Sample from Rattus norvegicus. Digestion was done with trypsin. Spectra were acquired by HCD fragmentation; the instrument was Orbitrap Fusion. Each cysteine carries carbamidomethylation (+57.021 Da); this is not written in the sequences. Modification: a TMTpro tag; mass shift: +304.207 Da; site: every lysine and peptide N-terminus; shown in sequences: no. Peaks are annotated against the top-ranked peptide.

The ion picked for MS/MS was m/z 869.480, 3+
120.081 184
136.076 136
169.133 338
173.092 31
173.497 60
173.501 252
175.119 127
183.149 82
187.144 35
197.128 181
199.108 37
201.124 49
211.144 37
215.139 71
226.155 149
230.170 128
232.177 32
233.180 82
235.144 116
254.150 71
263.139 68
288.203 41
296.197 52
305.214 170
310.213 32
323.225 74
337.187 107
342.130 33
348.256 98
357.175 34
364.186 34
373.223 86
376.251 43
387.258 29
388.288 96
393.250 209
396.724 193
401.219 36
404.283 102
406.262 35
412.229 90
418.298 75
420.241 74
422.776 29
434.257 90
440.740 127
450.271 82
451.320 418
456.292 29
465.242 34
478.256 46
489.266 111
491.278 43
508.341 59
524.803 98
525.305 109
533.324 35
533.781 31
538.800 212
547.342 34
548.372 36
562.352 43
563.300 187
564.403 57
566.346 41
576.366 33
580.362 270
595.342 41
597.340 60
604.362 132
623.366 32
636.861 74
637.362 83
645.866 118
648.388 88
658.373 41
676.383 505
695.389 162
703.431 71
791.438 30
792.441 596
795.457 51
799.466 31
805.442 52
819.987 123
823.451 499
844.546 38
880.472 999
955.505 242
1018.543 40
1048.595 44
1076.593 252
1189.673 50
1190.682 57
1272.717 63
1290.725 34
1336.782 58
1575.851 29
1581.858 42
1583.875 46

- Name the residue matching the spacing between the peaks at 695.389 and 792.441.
  The difference is 97.052, which corresponds to proline (P), residue mass 97.053.

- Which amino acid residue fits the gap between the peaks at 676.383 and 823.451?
  Spacing 147.068 -> phenylalanine (F), residue mass 147.068.

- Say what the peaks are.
  y1 451.320
y2 580.362
y3 695.389
y4 792.441
y4++ 396.724
y5 955.505
y5++ 478.256
b1 434.257
b2 563.300
b3 676.383
b4 823.451
b5 880.472
b7 1076.593
b8 1189.673
b9 1290.725
y2-H2O 562.352
b3-H2O 658.373
b4-H2O 805.442
b9-H2O 1272.717
a1 406.262
a3 648.388
a4 795.457
a7 1048.595
int PV-CO 169.133
int LT-CO 187.144
int PV 197.128
int TV 201.124
int LT 215.139
int VY-CO 235.144
int GPV 254.150
int VY 263.139
int PVL 310.213
int PDE 342.130
int TVY 364.186
int FGPV 401.219
imm(F) 120.081
imm(Y) 136.076
whole tag 305.214
b8 M+1 1190.682

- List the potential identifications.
  - EEIFGPVLTVYVYPDEK | 0.99

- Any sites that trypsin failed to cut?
  Missed sites: 0.

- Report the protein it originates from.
  Delta-1-pyrroline-5-carboxylate dehydrogenase, mitochondrial (Aldh4a1, P0C2X9), residues 445 to 461 (shared; other genes: 1).

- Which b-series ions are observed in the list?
  b1, b2, b3, b4, b5, b7, b8 and b9.